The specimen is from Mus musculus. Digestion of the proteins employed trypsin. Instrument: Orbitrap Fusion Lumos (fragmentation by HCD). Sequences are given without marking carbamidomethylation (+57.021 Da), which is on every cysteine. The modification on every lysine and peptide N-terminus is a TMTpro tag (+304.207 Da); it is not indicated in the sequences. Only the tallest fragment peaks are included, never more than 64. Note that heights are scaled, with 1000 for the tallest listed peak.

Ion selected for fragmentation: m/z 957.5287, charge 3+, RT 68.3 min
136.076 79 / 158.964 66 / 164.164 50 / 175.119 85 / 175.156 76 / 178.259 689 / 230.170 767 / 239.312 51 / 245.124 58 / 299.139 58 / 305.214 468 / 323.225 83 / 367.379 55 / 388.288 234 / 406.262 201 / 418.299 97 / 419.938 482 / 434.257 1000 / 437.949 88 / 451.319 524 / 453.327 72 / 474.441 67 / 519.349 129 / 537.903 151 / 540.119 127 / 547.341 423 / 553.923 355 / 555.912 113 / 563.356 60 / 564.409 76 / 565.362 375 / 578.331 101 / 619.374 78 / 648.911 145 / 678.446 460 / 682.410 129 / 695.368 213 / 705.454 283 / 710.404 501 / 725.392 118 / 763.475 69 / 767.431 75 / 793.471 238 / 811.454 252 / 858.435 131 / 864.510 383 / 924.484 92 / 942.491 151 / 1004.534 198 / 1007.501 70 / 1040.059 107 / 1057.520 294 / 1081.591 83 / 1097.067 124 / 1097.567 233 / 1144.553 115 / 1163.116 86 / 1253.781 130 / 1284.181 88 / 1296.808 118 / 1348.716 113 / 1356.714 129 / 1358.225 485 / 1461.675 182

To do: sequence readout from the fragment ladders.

The precursor ion at m/z 957.5287 carries charge 3+, so its neutral mass is 2869.564 Da.

Start at 19.018 (water plus a proton) and follow the y series from the C-terminus:
y1 451.319: +432.301 = K(+304.21)
y2 565.362: +114.043 = N
y3 678.446: +113.084 = L/I
y4 793.471: +115.025 = D
y5 864.510: +71.039 = A
y6 1296.808: +432.298 = K(+304.21)
Between the last y ion and the whole peptide (MH+): 1573.76 = unidentified residues

The b series goes from the N-terminus, and its starting value is a proton (1.007):
b1 434.257: +433.250 = E with the terminal +304.21
b2 547.341: +113.084 = L/I
b3 710.404: +163.063 = Y
b4 811.454: +101.050 = T
b5 942.491: +131.037 = M
b6 1057.520: +115.029 = D
b7 1144.553: +87.033 = S
b ion 1461.675: +317.122 = tentatively M + W, order unknown

The complement of y 1296.808 lies 113.10 from b 1461.675: L/I

The steps fix ELYTMDS<317.122>LKADLNK, where a mass stands for residues that they leave open. L is written for L/I.

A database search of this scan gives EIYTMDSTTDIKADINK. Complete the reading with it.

- TTD: calculated 317.122, observed 317.122
Peptide mass: 2869.556 Da (calculated).

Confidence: very strong
Annotated peaks:
  451.32 y_1
  565.36 y_2
  678.45 y_3
  793.47 y_4
  864.51 y_5
  1296.81 y_6
  648.91 y_6++
  705.45 y_7++
  434.26 b_1
  547.34 b_2
  710.40 b_3
  811.45 b_4
  942.49 b_5
  1057.52 b_6
  1144.55 b_7
  1461.68 b_10
  1097.07 b_14++
  924.48 b_5-H2O
  406.26 a_1
  519.35 a_2
  682.41 a_3
  619.37 int KAD
  136.08 imm(Y)
  305.21 intact tag
  1097.57 b_14++ iso1